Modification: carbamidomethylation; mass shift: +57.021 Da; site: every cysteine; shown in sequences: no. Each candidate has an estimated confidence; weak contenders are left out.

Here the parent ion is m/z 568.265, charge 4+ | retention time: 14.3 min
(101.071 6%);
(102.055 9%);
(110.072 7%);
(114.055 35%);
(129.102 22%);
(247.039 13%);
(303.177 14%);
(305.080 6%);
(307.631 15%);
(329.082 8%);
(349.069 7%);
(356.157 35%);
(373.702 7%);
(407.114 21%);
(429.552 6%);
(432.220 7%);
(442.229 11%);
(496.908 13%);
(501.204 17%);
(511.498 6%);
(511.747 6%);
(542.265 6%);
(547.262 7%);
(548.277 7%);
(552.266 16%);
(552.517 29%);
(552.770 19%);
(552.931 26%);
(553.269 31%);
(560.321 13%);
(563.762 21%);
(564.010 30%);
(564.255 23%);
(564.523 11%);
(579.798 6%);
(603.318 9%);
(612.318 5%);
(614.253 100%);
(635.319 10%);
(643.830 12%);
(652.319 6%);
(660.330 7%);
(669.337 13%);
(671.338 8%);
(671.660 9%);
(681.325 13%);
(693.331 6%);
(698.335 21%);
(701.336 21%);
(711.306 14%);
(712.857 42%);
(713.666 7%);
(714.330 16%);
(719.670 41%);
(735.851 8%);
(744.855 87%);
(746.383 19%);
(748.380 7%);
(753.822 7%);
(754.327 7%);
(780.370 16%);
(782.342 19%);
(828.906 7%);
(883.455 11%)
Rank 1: (+42.01)-ADNRDPASDQM(+15.99)KHWKEQR 0.99
Monoisotopic mass: 2269.0294 Da; Backbone bonds with an ion: 13 of 17; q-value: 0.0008; Protein: Catalase (CAT, P00432); Location: 2-19; Taxon: Bos taurus
Peak labels: 614.25 b5 | 744.86 y11^2+ | 712.86 y11-64^2+ | 719.67 y17^3+ | 356.16 b6^2+ | 114.06 b1 | 553.27 y13^3+ isotope | 564.01 precursor-17^4+ | 552.52 precursor-64^4+ isotope | 552.93 y13^3+ | 701.34 y10^2+ | 563.76 precursor-18^4+ | 552.77 precursor-64^4+ 2nd isotope | 782.34 b7 | 501.20 internal DNRD | 780.37 y12^2+ | 552.27 precursor-64^4+ | 307.63 b5^2+ | 303.18 y2 | 711.31 b6 | 669.34 y10-64^2+ | 560.32 y4 | 496.91 y11^3+ | 681.33 y16^3+ | 643.83 y9^2+ | 883.46 y6 | 442.23 y6^2+ | 635.32 y9-17^2+ | 102.06 immonium E | 735.85 y11-18^2+ | 432.22 y3 | 754.33 b13-18^2+ isotope | 373.70 y5^2+ | 753.82 b13-18^2+ | 110.07 immonium H | 828.91 y13^2+ | 101.07 immonium Q | 579.80 y8^2+ | 429.55 y9^3+

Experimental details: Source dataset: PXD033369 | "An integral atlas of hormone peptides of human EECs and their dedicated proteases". Species: Homo sapiens. Conditions of this sample: genotype: CPE knockout. The peptides were analyzed without enzymatic digestion. Instrument used: Orbitrap Exploris 480.